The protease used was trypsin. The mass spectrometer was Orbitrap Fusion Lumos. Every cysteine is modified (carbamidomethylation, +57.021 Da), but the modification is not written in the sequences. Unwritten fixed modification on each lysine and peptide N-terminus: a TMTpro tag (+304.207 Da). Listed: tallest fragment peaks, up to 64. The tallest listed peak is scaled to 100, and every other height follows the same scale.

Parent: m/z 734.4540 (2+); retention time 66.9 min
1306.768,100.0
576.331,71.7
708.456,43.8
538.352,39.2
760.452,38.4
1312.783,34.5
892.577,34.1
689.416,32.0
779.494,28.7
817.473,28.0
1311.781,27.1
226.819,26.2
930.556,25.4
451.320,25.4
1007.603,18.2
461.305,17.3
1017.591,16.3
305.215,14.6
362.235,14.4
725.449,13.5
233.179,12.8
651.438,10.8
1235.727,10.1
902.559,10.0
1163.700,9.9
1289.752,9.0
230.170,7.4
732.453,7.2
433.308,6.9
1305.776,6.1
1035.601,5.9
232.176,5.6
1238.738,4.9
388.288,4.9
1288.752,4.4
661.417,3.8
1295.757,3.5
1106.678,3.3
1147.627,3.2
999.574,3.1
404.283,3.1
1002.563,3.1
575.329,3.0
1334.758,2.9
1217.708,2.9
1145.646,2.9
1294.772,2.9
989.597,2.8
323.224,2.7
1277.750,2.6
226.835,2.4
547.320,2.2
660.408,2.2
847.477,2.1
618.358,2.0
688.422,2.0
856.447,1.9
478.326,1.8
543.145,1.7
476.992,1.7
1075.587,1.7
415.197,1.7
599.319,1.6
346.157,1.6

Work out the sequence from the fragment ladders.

A neutral mass of 1466.893 Da follows from the precursor at m/z 734.4540 with charge 2+.

In the y series, reading runs from the C-terminus and begins at water plus a proton (19.018):
y1 451.320: +432.302 = K(+304.21)
y2 538.352: +87.032 = S
y3 651.438: +113.086 = L/I
y4 708.456: +57.018 = G
y5 779.494: +71.038 = A
y6 892.577: +113.083 = L/I
y7 1007.603: +115.026 = D
y8 1106.678: +99.075 = V
The gap from the last y ion to the whole peptide (MH+) is 361.22, which corresponds to G with the terminal +304.21

The b ladder begins at 1.007 (a proton) and is read from the N-terminus:
b1 362.235: +361.228 = G with the terminal +304.21
b2 461.305: +99.070 = V
b3 576.331: +115.026 = D
b4 689.416: +113.085 = L/I
b5 760.452: +71.036 = A
b6 817.473: +57.021 = G
b7 930.556: +113.083 = L/I
b8 1017.591: +87.035 = S
The last b ion falls 432.30 short of MH+ minus water, which corresponds to K(+304.21)

GVDLAGLSK matches; calculated mass 1466.895 Da. The mass differences alone cannot distinguish L from I.

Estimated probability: 99%
Annotated peaks: y1 451.32, y2 538.35, y3 651.44, y4 708.46, y5 779.49, y6 892.58, y7 1007.60, y8 1106.68, b1 362.24, b2 461.31, b3 576.33, b4 689.42, b5 760.45, b6 817.47, b7 930.56, b8 1017.59, y7-18 989.60, b8-18 999.57, a2 433.31, a4 661.42, a5 732.45, a7 902.56, parent-18^2+ 725.45, cleaved tag 305.22